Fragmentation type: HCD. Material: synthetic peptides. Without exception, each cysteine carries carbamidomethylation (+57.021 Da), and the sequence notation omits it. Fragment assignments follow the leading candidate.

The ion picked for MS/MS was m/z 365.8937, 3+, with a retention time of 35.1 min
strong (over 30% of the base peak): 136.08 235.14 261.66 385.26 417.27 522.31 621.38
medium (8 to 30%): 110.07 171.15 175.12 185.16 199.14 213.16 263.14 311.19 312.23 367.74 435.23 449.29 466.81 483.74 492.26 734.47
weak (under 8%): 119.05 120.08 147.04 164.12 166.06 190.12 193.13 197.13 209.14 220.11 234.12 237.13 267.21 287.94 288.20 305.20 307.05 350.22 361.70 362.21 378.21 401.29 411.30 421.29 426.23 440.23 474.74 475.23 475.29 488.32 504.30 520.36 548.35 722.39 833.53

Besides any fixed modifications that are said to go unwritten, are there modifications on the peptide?
The answer is no.

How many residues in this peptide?
9 residues.

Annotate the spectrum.
- 110.07: H immonium
- 136.08: Y immonium
- 171.15: int VV-28
- 175.12: y1
- 185.16: int VL-28
- 193.13: y3(2+)
- 199.14: int VV
- 209.14: int VH-28
- 213.16: int VL
- 235.14: a2
- 237.13: int VH
- 261.66: y4(2+)
- 263.14: b2
- 288.20: y2
- 311.19: y5(2+)
- 312.23: int VVL
- 350.22: int LVH
- 362.21: b3
- 367.74: y6(2+)
- 385.26: y3
- 411.30: int VVLV
- 417.27: y7(2+)
- 449.29: int VLVH
- 466.81: y8(2+)
- 475.29: b4
- 504.30: y4-18
- 522.31: y4
- 621.38: y5
- 734.47: y6
- 833.53: y7

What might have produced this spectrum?
1. YVVLVHPLR | 99%

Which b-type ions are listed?
b2, b3 and b4.